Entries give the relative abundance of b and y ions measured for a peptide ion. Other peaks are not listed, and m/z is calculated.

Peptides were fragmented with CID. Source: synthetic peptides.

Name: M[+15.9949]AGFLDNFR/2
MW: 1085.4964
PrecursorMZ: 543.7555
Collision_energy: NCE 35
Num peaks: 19
175.119 5 y1
219.080 37 b2
276.101 19 b3
322.187 19 y2
332.674 2 y5(2+)
406.208 3 y6(2+)
423.170 30 b4
434.719 5 y7(2+)
436.230 40 y3
470.238 4 y8(2+)
536.254 37 b5
551.257 100 y4
651.281 20 b6
664.341 87 y5
765.324 5 b7
811.410 50 y6
868.431 100 y7
912.392 4 b8
939.468 9 y8

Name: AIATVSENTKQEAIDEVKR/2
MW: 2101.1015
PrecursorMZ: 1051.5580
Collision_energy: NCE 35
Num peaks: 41
303.214 4 y2
357.213 4 b4
402.282 13 y3
456.282 5 b5
508.275 3 b10(2+)
531.325 80 y4
543.314 7 b6
544.291 2 y9(2+)
608.338 4 y10(2+)
646.352 41 y5
672.356 4 b7
715.884 8 y12(2+)
759.436 26 y6
780.405 2 y13(2+)
786.399 4 b8
823.921 23 y14(2+)
830.473 63 y7
873.455 16 y15(2+)
887.447 13 b9
900.455 7 b17(2+)
923.979 19 y16(2+)
959.516 100 y8
964.502 6 b18(2+)
1015.542 24 b10
1087.574 64 y9
1143.600 16 b11
1215.669 43 y10
1272.643 25 b12
1316.717 34 y11
1343.680 11 b13
1430.760 53 y12
1456.764 11 b14
1559.802 11 y13
1571.791 63 b15
1646.834 63 y14
1700.834 5 b16
1745.903 9 y15
1799.902 10 b17
1846.950 2 y16
1917.988 1 y17
1927.997 34 b18

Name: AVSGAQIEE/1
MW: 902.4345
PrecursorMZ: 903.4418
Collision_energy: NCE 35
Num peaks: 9
386.203 6 b5
390.187 1 y3
514.262 28 b6
518.246 10 y4
589.283 2 y5
627.346 100 b7
646.304 7 y6
733.336 46 y7
756.389 88 b8